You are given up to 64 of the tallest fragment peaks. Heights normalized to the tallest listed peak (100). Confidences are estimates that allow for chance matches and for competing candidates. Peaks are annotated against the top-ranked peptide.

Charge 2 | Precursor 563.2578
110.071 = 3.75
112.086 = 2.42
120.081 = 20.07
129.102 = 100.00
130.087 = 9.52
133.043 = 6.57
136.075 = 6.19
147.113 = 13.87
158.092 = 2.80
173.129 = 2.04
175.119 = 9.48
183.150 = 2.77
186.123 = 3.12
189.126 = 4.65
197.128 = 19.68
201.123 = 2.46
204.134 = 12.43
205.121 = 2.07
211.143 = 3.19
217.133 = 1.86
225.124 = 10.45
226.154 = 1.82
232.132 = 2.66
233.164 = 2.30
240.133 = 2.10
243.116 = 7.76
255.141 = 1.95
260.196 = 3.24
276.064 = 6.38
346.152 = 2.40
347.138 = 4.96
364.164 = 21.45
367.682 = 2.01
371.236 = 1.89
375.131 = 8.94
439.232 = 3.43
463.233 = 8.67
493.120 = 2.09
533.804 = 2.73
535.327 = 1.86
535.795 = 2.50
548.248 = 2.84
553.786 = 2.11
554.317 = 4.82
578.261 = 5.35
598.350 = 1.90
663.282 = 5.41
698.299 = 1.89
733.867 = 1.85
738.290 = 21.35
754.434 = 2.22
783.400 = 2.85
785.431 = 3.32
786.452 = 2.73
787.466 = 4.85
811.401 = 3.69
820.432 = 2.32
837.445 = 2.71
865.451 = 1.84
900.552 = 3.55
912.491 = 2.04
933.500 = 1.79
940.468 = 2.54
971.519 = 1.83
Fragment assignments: 147.113: y1 | 204.134: y2 | 364.164: y3 | 463.233: y4 | 129.102: y1-H2O | 130.087: y1-NH3 | 186.123: y2-H2O | 346.152: y3-H2O | 347.138: y3-NH3 | 243.116: b2-H2O | 133.043: imm. C(cam) | 136.075: imm. Y
Peptide matches:
- PYNC(cam)KVC(cam)GK [good]
Modifications: carbamidomethylation on C4 and carbamidomethylation on C7; Elemental formula: C47H76N14O14S2; Calculated monoisotopic mass: 1124.5107 Da; Matched intensity: 47%; Observed mass: 1124.501 Da

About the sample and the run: Experimental condition: run type: standard. Fragmentation technique: HCD. The sample consists of synthetic peptides.